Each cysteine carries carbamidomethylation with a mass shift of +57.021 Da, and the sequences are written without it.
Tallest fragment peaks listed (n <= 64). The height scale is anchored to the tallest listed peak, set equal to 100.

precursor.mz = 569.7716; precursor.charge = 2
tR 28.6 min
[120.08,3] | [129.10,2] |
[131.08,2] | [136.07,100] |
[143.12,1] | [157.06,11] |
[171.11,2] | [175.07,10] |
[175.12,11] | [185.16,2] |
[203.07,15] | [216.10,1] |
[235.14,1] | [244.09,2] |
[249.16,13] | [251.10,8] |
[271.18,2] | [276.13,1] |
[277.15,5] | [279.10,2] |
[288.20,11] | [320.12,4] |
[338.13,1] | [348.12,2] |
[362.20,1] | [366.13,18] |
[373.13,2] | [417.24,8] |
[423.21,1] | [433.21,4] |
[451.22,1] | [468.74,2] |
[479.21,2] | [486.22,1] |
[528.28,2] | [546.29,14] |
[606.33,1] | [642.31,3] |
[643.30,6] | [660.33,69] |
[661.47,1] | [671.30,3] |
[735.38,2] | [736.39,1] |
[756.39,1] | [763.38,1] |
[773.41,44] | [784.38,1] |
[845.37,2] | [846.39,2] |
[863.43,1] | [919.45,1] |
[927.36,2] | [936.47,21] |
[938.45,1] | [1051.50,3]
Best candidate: SDYLNEEIR, secure
Mods: none
Formula: C48H75N13O19
Error: -1.4 ppm
Share of listed intensity explained: 87%
Cleavages seen: 8 of 8
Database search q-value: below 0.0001
Organism: Caenorhabditis elegans
Marked peaks: 136.07 = imm(Y); 660.33 = y(5); 773.41 = y(6); 936.47 = y(7); 366.13 = b(3); 203.07 = b(2); 546.29 = y(4); 249.16 = internal YL-CO; 175.12 = y(1); 288.20 = y(2); 175.07 = a(2); 251.10 = internal DY-CO; 417.24 = y(3); 643.30 = y(5)-NH3; 277.15 = internal YL; 1051.50 = y(8); 279.10 = internal DY; 348.12 = b(3)-H2O; 468.74 = y(7)++; 373.13 = internal NEE; 244.09 = internal NE; 528.28 = y(4)-H2O; 479.21 = b(4); 271.18 = y(2)-NH3; 338.13 = a(3); 919.45 = y(7)-NH3; 486.22 = internal LNEE; 756.39 = y(6)-NH3; 216.10 = internal NE-CO; 451.22 = a(4)

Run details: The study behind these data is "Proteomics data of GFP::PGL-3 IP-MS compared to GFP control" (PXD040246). Sample source (organism): Caenorhabditis elegans. Experimental condition: material: embryos; treatment: heat stress (26 °C); extract: GFP-Trap immunoprecipitation. Cleaved with trypsin. MS/MS on Orbitrap Exploris 480, fragmentation by HCD.